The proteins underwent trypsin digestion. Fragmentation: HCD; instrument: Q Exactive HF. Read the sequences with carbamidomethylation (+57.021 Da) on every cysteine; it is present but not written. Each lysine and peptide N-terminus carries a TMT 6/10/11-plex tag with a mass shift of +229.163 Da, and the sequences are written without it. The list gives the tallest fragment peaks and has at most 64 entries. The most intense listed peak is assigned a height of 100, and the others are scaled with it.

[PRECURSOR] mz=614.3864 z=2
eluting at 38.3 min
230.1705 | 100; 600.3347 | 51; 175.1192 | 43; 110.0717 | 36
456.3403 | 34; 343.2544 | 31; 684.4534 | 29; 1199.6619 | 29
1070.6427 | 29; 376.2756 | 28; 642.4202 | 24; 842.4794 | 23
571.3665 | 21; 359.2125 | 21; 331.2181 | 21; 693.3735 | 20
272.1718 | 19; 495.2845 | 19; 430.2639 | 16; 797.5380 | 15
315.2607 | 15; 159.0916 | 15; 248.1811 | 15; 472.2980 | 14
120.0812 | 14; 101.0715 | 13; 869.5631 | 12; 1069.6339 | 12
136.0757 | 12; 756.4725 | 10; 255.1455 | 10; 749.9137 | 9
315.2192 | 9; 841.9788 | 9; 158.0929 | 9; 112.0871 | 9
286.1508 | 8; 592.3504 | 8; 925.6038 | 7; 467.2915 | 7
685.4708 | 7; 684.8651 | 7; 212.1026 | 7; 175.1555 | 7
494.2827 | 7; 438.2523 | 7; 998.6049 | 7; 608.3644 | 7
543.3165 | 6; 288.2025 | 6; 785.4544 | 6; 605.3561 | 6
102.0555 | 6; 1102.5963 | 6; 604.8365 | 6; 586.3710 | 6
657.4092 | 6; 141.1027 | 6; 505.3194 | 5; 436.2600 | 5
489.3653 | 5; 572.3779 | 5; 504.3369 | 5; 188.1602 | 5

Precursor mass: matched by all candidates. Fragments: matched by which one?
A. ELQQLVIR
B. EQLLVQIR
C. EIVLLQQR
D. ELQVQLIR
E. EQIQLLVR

Which one? C, EIVLLQQR. b and y ions matched to peaks: 6 for A, 4 for B, 10 for C, 6 for D and 3 for E.

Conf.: confident, 99%
Assignments: imm. Q (101.0715), imm. E (102.0555), imm. R-NH3 (112.0871), y1-NH3+ (158.0929), y1+ (175.1192), tag ion (230.1705), y2-NH3+ (286.1508), a1+ (331.2181), b1+ (359.2125), b2+ (472.2980), b3+ (571.3665), y5+ (657.4092), b4+ (684.4534), y6+ (756.4725), b5+ (797.5380), y7+ (869.5631), b6+ (925.6038)